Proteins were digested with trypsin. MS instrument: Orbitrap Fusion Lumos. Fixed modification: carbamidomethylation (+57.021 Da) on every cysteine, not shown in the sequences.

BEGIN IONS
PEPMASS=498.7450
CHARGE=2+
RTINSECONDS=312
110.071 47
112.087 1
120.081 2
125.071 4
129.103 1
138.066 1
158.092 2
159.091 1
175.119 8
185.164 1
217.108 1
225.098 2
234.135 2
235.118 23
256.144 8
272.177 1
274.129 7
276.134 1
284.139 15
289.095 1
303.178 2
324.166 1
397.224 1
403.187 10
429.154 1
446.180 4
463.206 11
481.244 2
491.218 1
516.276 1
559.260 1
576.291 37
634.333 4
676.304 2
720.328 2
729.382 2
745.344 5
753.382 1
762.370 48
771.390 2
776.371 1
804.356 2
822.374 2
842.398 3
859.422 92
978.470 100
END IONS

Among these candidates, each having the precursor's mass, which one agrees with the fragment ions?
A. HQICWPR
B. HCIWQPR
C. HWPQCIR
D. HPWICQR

HPWICQR, listed as D. A count of matched b and y ions gives 4 for A, 4 for B, 4 for C and 8 for D.

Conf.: high
Labelled peaks: y1 = 175.119, y2 = 303.178, y3 = 463.206, y4 = 576.291, y5 = 762.370, y6 = 859.422, b2 = 235.118, b6 = 822.374, y1-NH3 = 158.092, y3-NH3 = 446.180, y4-NH3 = 559.260, y5-NH3 = 745.344, y6-NH3 = 842.398, b2-H2O = 217.108, b3-H2O = 403.187, b4-H2O = 516.276, b5-H2O = 676.304, b6-H2O = 804.356, internal PW-CO = 256.144, internal PW = 284.139, internal CQ = 289.095, internal PWI = 397.224, imm(H) = 110.071, imm(R-NH3) = 112.087, imm(W) = 159.091